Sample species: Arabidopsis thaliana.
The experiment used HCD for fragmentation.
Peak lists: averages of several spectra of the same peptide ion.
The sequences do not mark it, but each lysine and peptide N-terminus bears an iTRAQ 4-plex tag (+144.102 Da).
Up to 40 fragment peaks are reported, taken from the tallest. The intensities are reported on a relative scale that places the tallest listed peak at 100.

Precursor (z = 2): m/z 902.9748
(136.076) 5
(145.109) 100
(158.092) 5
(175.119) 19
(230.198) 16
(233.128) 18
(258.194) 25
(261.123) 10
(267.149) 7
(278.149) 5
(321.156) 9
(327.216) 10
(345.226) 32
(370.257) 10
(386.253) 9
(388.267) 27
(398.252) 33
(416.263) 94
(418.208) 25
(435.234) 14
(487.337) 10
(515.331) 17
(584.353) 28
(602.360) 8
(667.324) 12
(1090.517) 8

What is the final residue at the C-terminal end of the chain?
R, that is, arginine.

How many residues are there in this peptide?
The peptide has 14 residues.

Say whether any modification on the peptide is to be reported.
No, none to report.

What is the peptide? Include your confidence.
ISAVSIFFETMPYR (secure)

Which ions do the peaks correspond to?
175.119	y1
435.234	y3
667.324	y5
258.194	b1
345.226	b2
416.263	b3
515.331	b4
602.360	b5
158.092	y1-NH3
321.156	y2-NH3
418.208	y3-NH3
327.216	b2-H2O
398.252	b3-H2O
584.353	b5-H2O
230.198	a1
388.267	a3
487.337	a4
233.128	PY-CO internal
261.123	PY internal
136.076	Imm-Y
145.109	tag ion

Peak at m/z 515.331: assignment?
The annotation at m/z 515.331 is b4, which stands for the first 4 residues (ISAV), charge 1+.

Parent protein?
Serine hydroxymethyltransferase 1, mitochondrial (SHM1, Q9SZJ5), residues 189 to 202 (shared; other genes: 1).

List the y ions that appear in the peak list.
y1, y3 and y5.